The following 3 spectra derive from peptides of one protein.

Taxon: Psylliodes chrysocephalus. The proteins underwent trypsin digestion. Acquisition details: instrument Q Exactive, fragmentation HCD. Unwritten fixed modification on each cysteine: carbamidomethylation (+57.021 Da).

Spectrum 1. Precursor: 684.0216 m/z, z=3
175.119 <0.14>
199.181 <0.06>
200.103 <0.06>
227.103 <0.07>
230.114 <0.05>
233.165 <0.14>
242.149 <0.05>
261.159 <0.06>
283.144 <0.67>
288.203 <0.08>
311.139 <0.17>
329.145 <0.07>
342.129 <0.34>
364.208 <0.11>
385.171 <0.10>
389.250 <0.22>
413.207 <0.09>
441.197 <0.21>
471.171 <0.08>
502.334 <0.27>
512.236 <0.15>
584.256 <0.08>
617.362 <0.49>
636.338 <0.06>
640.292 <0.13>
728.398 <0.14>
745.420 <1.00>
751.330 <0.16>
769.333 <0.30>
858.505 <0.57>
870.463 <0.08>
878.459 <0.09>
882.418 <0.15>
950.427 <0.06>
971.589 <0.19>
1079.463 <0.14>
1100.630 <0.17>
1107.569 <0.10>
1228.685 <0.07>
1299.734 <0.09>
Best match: FYPEDVAQELIQDITLR - secure
Identified fragments: {"y(6)+": 745.420, "a(2)+": 283.144, "y(7)+": 858.505, "y(5)+": 617.362, "internal PED": 342.129, "y(4)+": 502.334, "y(3)+": 389.250, "internal PEDV": 441.197, "y(8)+": 971.589, "b(2)+": 311.139, "y(9)+": 1100.630, "b(6)+": 751.330, "internal PEDVA": 512.236, "b(9)+": 1079.463, "y(1)+": 175.119, "y(6)-NH3+": 728.398, "internal PEDVAQ": 640.292, "y(6)-H2O++": 364.208, "y(11)+": 1299.734, "y(15)++": 870.463, "y(2)+": 288.203, "internal PE": 227.103, "y(10)+": 1228.685, "internal AQE": 329.145, "internal AQ": 200.103, "b(8)+": 950.427, "internal IQ": 242.149}

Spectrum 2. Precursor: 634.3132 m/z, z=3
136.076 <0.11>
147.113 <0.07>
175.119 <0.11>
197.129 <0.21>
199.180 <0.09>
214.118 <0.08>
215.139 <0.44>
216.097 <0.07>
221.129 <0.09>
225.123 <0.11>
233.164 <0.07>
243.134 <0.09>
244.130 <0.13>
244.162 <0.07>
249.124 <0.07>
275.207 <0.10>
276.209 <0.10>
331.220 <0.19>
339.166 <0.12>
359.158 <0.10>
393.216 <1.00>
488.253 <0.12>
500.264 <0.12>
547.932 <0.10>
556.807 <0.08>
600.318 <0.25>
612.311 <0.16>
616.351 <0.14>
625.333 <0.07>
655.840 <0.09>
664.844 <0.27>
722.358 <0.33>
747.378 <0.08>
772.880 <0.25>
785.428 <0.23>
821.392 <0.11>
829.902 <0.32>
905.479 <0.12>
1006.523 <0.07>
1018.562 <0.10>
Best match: ELNTDESIVDPIEDRR - secure
Identified fragments: {"y(6)++": 393.216, "a(2)+": 215.139, "y(12)++": 722.358, "y(14)++": 829.902, "y(11)++": 664.844, "y(13)++": 772.880, "y(10)++": 600.318, "y(6)+": 785.428, "y(2)+": 331.220, "b(3)-H2O+": 339.166, "y(8)++": 500.264, "b(2)-H2O+": 225.123, "y(1)+": 175.119, "y(14)-NH3++": 821.392, "b(2)+": 243.134, "y(11)-H2O++": 655.840, "y(9)++": 556.807, "internal NT": 216.097}

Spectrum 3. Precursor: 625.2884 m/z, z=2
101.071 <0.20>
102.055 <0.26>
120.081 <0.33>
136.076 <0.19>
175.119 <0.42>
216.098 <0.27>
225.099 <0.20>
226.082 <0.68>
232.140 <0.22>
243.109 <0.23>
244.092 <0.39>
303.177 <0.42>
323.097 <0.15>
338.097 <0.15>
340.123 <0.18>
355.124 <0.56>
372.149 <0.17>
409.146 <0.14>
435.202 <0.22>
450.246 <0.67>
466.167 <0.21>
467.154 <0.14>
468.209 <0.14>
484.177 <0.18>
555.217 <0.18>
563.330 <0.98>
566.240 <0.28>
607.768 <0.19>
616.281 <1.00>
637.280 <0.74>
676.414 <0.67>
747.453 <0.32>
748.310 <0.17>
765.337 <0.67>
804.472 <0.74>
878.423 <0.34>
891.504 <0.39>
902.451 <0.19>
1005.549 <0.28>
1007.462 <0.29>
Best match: QNELQAMMER - secure
Identified fragments: {"parent-H2O++": 616.281, "y(5)+": 637.280, "b(2)-NH3+": 226.082, "y(6)+": 765.337, "b(3)-NH3+": 355.124, "y(1)+": 175.119, "y(7)+": 878.423, "y(8)+": 1007.462, "y(4)+": 566.240, "Imm-E": 102.055, "b(2)+": 243.109, "y(3)+": 435.202, "a(1)+": 101.071, "b(2)-H2O+": 225.099, "y(6)-NH3+": 748.310, "b(3)+": 372.149, "b(4)-NH3+": 468.209}
Apparently also in the isolation window: ENNSGAILFAGR (2+), giving y(2)+ 232.140, b(2)+ 244.092, y(3)+ 303.177, y(4)+ 450.246, y(5)+ 563.330, y(6)+ 676.414, y(7)+ 747.453, y(8)+ 804.472, y(9)+ 891.504, y(10)+ 1005.549

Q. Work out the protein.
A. Moesin/ezrin/radixin homolog 1 (PSYICH_LOCUS7310, A0A9P0GAJ8).

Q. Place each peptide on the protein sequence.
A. FYPEDVAQELIQDITLR (86-102), QNELQAMMER (388-397), ELNTDESIVDPIEDRR (486-501).

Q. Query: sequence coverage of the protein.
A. That is 43 of 569 residues, so 8%.